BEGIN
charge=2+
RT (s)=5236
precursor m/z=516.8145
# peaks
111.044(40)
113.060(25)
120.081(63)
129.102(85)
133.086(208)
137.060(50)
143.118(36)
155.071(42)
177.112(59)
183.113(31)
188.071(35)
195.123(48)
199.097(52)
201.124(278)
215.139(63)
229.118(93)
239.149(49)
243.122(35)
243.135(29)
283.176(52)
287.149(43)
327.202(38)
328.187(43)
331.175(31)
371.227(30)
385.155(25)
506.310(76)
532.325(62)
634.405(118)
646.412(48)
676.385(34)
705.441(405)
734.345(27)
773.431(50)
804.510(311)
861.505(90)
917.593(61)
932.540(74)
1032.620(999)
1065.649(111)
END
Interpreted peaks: 506.310 y(4); 634.405 y(5); 705.441 y(6); 804.510 y(7); 917.593 y(8); 229.118 b(2); 328.187 b(3); 201.124 a(2); 1032.620 p; 120.081 immonium F
Call: DLVAKLRAF (confidence 99%)
Modifications: none
Elemental formula: C48H81N13O12
Calculated monoisotopic mass: 1031.6128 Da
Precursor error: +1.6 ppm
Matched intensity: 60%
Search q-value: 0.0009
Organism: Homo sapiens
Neutral mass: 1031.614 Da

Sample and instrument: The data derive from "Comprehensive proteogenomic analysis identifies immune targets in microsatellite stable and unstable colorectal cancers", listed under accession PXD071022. Sample species: Homo sapiens. Experimental condition: material: primary tumor tissue (large intestine); clinical group: colorectal adenocarcinoma; extract: HLA class I peptides (W6/32 immunoprecipitation). Protease treatment was omitted before the peptides were measured. The measurements were made on Orbitrap Ascend.